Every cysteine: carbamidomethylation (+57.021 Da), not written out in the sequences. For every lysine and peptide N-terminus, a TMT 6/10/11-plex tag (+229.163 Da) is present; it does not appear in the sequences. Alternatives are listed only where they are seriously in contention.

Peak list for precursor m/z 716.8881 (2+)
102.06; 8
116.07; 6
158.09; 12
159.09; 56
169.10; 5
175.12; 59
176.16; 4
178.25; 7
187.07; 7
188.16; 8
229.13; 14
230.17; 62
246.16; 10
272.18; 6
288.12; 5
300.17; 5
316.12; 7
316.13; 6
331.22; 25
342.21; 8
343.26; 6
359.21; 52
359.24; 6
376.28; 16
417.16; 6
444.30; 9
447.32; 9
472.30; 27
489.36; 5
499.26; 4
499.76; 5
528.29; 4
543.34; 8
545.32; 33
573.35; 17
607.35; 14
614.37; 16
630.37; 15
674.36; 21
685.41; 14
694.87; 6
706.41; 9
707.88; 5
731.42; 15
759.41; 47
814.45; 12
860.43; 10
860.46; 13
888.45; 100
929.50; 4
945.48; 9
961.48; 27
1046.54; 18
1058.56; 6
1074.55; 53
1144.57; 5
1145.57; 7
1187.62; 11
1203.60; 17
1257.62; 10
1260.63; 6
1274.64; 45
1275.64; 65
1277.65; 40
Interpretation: ELTGEEWLAR
Conf.: 0.99
Chemical formula: C61[13C]4H102N15[15N]O20
Calculated mass: 1431.7561 Da
Error: +3.9 ppm
Share of listed intensity explained: 62%
Protein: DNA polymerase I (polA, B8FU82)
Neutral mass: 1431.762 Da
Residues whose order the peaks leave open: none
Assigned peaks:
888.45  b6
230.17  cleaved tag
175.12  y1
159.09  imm. W
359.21  b1
759.41  b5
545.32  y4
472.30  b2
961.48  y8
331.22  a1
674.36  y5
573.35  b3
731.42  a5
630.37  b4
229.13  y2-NH3
860.46  a6
158.09  y1-NH3
1187.62  b8
246.16  y2
860.43  y7
444.30  a2
102.06  imm. E
342.21  y3-NH3
316.12  internal GEE
187.07  internal GE
272.18  internal WL-CO
316.13  internal EW
359.24  y3
417.16  internal TGEE
288.12  internal TGE
707.88  precursor-H2O++
300.17  internal WL
528.29  y4-NH3

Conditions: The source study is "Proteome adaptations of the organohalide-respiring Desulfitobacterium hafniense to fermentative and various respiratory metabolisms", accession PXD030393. Source organism: Desulfitobacterium hafniense DCB-2. Experimental condition: strain: DCB-2; material: cells; extract: OFF-Gel peptide fraction; fraction: 01. The digest was prepared with trypsin. For these measurements the instrument was Orbitrap Fusion Lumos and fragmentation was done by HCD.